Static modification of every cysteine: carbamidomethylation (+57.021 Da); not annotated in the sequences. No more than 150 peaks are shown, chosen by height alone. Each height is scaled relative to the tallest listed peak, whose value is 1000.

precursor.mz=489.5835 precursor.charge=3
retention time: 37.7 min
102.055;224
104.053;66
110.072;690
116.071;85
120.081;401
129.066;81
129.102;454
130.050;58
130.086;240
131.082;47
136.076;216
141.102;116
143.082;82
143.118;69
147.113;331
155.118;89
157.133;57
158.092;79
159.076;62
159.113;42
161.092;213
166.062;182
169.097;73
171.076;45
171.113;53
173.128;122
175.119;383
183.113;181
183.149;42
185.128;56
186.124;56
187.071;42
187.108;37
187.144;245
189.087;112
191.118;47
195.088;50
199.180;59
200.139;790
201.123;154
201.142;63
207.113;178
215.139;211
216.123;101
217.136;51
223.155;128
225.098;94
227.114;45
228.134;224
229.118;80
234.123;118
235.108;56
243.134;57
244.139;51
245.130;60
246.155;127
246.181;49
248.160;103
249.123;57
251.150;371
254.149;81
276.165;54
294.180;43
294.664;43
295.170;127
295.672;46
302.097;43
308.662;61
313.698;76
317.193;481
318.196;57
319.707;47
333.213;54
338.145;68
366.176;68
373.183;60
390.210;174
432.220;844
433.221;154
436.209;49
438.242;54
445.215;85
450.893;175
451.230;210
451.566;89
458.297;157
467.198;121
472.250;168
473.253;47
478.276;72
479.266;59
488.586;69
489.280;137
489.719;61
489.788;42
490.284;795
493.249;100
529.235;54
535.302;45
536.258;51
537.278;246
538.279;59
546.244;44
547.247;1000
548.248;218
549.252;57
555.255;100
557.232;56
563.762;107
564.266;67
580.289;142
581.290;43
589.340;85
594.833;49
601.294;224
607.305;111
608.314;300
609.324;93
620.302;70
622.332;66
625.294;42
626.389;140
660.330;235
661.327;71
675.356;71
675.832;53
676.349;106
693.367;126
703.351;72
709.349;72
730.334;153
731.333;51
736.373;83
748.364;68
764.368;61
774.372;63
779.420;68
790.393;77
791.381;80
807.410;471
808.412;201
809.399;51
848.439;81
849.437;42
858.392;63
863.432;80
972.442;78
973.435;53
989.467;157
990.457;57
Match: NIIHGSANLDDAAR
Estimated confidence: 99%
Monoisotopic mass: 1465.7274 Da | Precursor error: +0.9 ppm | Intensity explained: 37% | Source protein: nucleoside-diphosphate kinase (GL50803_0011301, A8BMG9) | Taxon: Giardia intestinalis | Measured neutral mass: 1465.729 Da | Order not fixed by the main ion series: none
Peaks accounted for: [(110.072, "immonium H"), (158.092, "y1-NH3+"), (175.119, "y1+"), (200.139, "a2+"), (201.142, "a2+ isotope"), (228.134, "b2+"), (246.155, "y2+"), (302.097, "int(DDA)"), (317.193, "y3+"), (318.196, "y3+ isotope"), (432.220, "y4+"), (433.221, "y4+ isotope"), (451.566, "y13+++"), (478.276, "b4+"), (529.235, "y5-H2O+"), (535.302, "b5+"), (547.247, "y5+"), (548.248, "y5+ isotope"), (549.252, "y5+ 2nd isotope"), (555.255, "y11-NH3++"), (563.762, "y11++"), (564.266, "y11++ isotope"), (620.302, "y12++"), (622.332, "b6+"), (660.330, "y6+"), (675.356, "b7-H2O+"), (693.367, "b7+"), (774.372, "y7+"), (779.420, "a8+"), (807.410, "b8+"), (808.412, "b8+ isotope"), (972.442, "y10-NH3+"), (989.467, "y10+")]

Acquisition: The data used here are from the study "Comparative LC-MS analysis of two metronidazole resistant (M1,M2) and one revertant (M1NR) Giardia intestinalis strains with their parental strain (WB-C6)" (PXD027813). This one is from Giardia lamblia ATCC 50803. Enzyme used for proteolysis: trypsin. Acquisition details: instrument Q Exactive Plus, fragmentation HCD.